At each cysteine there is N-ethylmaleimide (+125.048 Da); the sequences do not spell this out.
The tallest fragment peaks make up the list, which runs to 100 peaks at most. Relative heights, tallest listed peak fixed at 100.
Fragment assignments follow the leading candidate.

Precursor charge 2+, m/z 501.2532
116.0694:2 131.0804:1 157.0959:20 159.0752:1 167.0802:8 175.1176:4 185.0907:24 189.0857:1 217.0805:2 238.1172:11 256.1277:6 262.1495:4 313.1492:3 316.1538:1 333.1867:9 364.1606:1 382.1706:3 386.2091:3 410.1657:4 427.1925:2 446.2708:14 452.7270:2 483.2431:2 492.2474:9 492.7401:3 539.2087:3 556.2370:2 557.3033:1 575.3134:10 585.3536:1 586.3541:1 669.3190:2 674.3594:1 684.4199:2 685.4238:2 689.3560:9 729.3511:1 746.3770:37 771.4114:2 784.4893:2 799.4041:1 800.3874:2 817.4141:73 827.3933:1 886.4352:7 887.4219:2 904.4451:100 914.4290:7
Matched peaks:
131.0804 → internal SA-CO
157.0959 → a2
159.0752 → internal SA
167.0802 → b2-H2O
175.1176 → y1
185.0907 → b2
238.1172 → b3-H2O
256.1277 → b3
262.1495 → y2
313.1492 → b4
333.1867 → y3
410.1657 → b5-NH3
427.1925 → b5
446.2708 → y4
452.7270 → y9^2
492.2474 → precursor-H2O^2
492.7401 → precursor-NH3^2
539.2087 → b6-NH3
556.2370 → b6
557.3033 → y5-H2O
575.3134 → y5
669.3190 → b7
689.3560 → y6
729.3511 → y7-NH3
746.3770 → y7
799.4041 → y8-H2O
800.3874 → y8-NH3
817.4141 → y8
827.3933 → b9
886.4352 → y9-H2O
887.4219 → y9-NH3
904.4451 → y9
Proposed sequence: PSAGNELASR, very strong
Modifications: none; Molecular formula: C40H68N14O16; Calculated monoisotopic mass: 1000.4938 Da; Precursor error: -1.9 ppm; Neutral mass: 1000.492 Da; Specificity: one end was not made by the enzyme

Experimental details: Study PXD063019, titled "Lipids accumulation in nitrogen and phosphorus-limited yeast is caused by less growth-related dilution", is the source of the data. Organisms in this study: Yarrowia lipolytica and Rhodotorula toruloides. Recorded for this sample: strain: IFO0880; material: cells; method: label-free data-dependent acquisition, Orbitrap Fusion Lumos. The sample was digested using trypsin. The method of fragmentation was HCD.